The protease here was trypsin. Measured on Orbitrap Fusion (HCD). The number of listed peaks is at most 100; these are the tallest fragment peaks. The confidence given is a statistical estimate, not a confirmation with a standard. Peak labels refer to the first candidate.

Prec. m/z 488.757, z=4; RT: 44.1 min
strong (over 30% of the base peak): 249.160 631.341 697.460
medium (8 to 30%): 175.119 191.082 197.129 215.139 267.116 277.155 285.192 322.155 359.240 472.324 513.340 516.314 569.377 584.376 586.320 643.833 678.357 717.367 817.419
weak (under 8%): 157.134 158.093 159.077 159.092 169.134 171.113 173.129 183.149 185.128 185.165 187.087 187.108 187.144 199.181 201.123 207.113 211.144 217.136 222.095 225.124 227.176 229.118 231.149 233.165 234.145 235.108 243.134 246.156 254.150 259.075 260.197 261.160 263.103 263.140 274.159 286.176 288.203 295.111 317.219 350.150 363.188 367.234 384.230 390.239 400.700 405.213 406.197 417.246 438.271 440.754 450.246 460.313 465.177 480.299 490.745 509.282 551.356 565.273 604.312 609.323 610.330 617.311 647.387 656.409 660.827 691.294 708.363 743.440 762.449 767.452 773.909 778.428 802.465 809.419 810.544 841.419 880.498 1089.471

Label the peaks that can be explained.
- a2, 249.160
- b2, 277.155
- y3, 359.240
- y13++, 717.367
- y5, 569.377
- y1, 175.119
- y11++, 586.320
- y4, 472.324
- y12++, 643.833
- y5++, 285.192
- y7, 743.440
- y2, 246.156
- y8, 880.498
- b3, 406.197
- y9++, 509.282
- y14++, 773.909
- y6, 656.409
- y13-H2O++, 708.363
- y1-NH3, 158.093
- y8++, 440.754

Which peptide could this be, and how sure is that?
YIEIFDGPHHSSPLIAR
Estimated confidence: very strong
Other possibilities: none close